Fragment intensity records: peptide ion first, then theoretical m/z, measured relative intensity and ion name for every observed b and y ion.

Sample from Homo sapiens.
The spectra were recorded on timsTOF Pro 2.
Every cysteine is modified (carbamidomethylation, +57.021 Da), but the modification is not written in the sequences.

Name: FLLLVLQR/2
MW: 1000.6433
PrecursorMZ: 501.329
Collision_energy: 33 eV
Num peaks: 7
374.2438 42 b3+
416.2616 20 y3+
487.3279 23 b4+
515.3300 15 y4+
628.4141 100 y5+
741.4981 39 y6+
854.5822 29 y7+

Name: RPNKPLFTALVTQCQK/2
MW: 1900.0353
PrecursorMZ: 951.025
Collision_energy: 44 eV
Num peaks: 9
496.2990 99 b4+
563.2606 85 y4+
664.3083 12 y5+
763.3767 100 y6+
853.5043 65 b7+
876.4608 65 y7+
1138.6731 96 b10+
1237.7416 14 b11+
1466.8478 62 b13+

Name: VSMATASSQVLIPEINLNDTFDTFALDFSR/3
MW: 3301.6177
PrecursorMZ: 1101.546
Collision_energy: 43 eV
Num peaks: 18
409.2194 100 y3+
524.2463 55 y4+
637.3304 53 y5+
648.3021 63 b7+
708.3675 53 y6+
855.4359 9 y7+
863.3928 64 b9+
944.9574 59 y16++
956.4836 20 y8+
962.4612 53 b10+
1058.0051 80 y18++
1071.5105 53 y9+
1075.5452 48 b11+
1114.5471 78 y19++
1171.0891 57 y20++
1188.6293 49 b12+
1218.5790 9 y10+
1319.6266 53 y11+

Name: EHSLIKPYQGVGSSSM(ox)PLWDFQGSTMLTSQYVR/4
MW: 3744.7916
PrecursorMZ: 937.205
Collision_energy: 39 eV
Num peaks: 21
433.7402 77 y7++
467.2249 48 b4+
565.3093 44 y4+
580.3090 52 b5+
626.8379 55 b11++
652.3413 49 y5+
655.3486 43 b12++
685.8403 78 y12++
753.3890 26 y6+
859.4143 57 b16++
866.4730 34 y7+
964.4827 100 b18++
997.5135 43 y8+
1057.5225 38 b19++
1088.5137 58 y18++
1098.5612 52 y9+
1153.6000 20 b10+
1185.5933 41 y10+
1188.5701 21 b21++
1242.6147 28 y11+
1297.1067 49 y23++

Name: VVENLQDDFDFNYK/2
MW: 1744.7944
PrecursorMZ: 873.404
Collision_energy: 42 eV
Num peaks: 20
199.1441 74 b2+
310.1761 85 y2+
328.1867 70 b3+
424.2191 48 y3+
442.2296 74 b4+
555.3137 94 b5+
571.2875 100 y4+
683.3723 88 b6+
686.3144 65 y5+
798.3992 16 b7+
833.3828 19 y6+
913.4261 50 b8+
948.4098 50 y7+
1060.4945 73 b9+
1063.4368 54 y8+
1191.4952 76 y9+
1304.5793 47 y10+
1418.6223 30 y11+
1436.6328 69 b12+
1547.6649 45 y12+

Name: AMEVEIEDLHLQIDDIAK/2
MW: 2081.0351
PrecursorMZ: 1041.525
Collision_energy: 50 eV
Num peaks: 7
332.1275 100 b3+
673.3225 66 b6+
674.3719 34 y6+
917.3921 16 b8+
1052.5735 34 y9+
1165.6576 9 y10+
1280.6844 19 y11+

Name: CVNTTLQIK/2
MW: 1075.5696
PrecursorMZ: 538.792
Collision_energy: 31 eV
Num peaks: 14
260.1064 41 b2+
260.1969 22 y2+
374.1493 24 b3+
388.2554 27 y3+
475.1970 18 b4+
501.3395 18 y4+
576.2446 36 b5+
602.3872 25 y5+
689.3287 41 b6+
703.4349 32 y6+
817.3873 23 b7+
817.4778 100 y7+
916.5462 23 y8+
930.4713 14 b8+

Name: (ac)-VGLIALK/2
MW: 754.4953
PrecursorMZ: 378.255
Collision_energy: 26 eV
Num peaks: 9
142.0863 6 b1+
199.1077 48 b2+
312.1918 40 b3+
425.2758 48 b4+
444.3181 85 y4+
496.3130 100 b5+
557.4021 96 y5+
609.3970 42 b6+
614.4236 32 y6+

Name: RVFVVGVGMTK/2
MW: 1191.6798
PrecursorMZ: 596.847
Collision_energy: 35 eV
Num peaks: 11
436.2224 87 y4+
502.3136 91 b4+
535.2908 85 y5+
592.3123 100 y6+
601.3820 93 b5+
658.4035 79 b6+
757.4719 24 b7+
814.4934 40 b8+
937.5176 82 y9+
945.5339 80 b9+
1046.5815 64 b10+

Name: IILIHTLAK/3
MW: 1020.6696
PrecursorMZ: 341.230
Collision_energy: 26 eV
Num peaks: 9
218.1499 41 y2+
331.2340 39 y3+
398.2580 41 y7++
432.2816 68 y4+
453.3435 51 b4+
569.3406 100 y5+
682.4246 71 y6+
691.4501 26 b6+
795.5087 68 y7+

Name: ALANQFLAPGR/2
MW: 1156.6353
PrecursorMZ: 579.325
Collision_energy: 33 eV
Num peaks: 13
329.1932 48 y3+
370.2085 69 b4+
400.2303 100 y4+
498.2671 16 b5+
513.3143 78 y5+
645.3355 61 b6+
660.3828 69 y6+
758.4196 14 b7+
788.4413 35 y7+
829.4567 36 b8+
902.4843 15 y8+
973.5214 42 y9+
983.5309 12 b10+

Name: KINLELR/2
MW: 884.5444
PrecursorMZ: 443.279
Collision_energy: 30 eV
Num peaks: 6
288.2030 14 y2+
417.2456 30 y3+
530.3297 8 y4+
598.3559 12 b5+
644.3726 100 y5+
757.4567 9 y6+

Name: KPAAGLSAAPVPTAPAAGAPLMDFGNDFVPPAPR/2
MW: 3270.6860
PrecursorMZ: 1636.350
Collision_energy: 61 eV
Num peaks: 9
537.3143 100 y5+
538.3348 26 b6+
625.3668 54 b7+
696.4039 53 b8+
767.4410 70 b9+
783.4512 37 y7+
864.4938 9 b10+
963.5622 71 b11+
1232.6997 73 b14+